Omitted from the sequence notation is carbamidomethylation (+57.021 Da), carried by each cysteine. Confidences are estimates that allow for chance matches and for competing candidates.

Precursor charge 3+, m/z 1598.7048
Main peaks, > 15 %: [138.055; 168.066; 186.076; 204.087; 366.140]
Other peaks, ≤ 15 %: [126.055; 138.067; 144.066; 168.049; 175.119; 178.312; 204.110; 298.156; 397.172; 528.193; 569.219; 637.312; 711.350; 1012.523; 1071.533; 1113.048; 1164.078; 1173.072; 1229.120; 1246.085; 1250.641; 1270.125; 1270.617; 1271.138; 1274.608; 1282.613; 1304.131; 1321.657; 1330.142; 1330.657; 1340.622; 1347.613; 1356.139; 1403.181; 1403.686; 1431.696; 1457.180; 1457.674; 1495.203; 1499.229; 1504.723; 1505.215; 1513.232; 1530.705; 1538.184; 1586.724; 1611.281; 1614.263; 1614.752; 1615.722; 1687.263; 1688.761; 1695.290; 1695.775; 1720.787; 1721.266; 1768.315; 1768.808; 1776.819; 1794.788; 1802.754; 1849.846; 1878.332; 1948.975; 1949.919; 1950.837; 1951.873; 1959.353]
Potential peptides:
#1 WKPPSDPNGN[+2336.8511]ITHYLVFWER with an M+1 precursor, probability 0.90
PTMs: an N-glycan of composition HexNAc6Hex6Fuc1 on N10; Elemental formula: C206H310N36O94; Theoretical neutral mass: 4792.0584 Da; Share of listed intensity explained: 75%; Cleavages seen: 6 of 19; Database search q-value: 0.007; Protein match: Insulin receptor (INSR, P06213); Position in protein: 642-661; Taxon: Homo sapiens; Measured neutral mass: 4793.093 Da (M+1 peak)
Ions assigned: 175.119 -> y1 | 637.312 -> y4 | 1012.523 -> y7 | 1250.641 -> y9 | 1071.533 -> y18^2+ | 711.350 -> b6 | 298.156 -> b2-NH3 | 1948.975 -> b17-H2O | 138.055 -> oxonium HexNAc fragment | 144.066 -> oxonium HexNAc fragment | 168.066 -> oxonium HexNAc-2H2O | 186.076 -> oxonium HexNAc-H2O | 204.087 -> oxonium HexNAc | 366.140 -> oxonium HexHexNAc | 528.193 -> oxonium Hex2HexNAc | 1330.142 -> Y1^2+ | 1403.181 -> Y1+Fuc^2+ | 1431.696 -> Y2^2+ | 1504.723 -> Y2+Fuc^2+ | 397.172 -> int. PPSD | 1403.686 -> Y1+Fuc^2+ iso1 | 1505.215 -> Y2+Fuc^2+ iso1

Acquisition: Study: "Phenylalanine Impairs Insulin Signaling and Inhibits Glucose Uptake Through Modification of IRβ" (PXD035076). The sample was prepared from Homo sapiens. Sample details: strain: HepG2; material: cells; genotype: ectopic expression of FLAG-tagged insulin receptor; extract: anti-FLAG immunoprecipitation of insulin receptor, on-bead trypsin digest. Protein digestion was performed with trypsin. Measured on Orbitrap Fusion Lumos (HCD).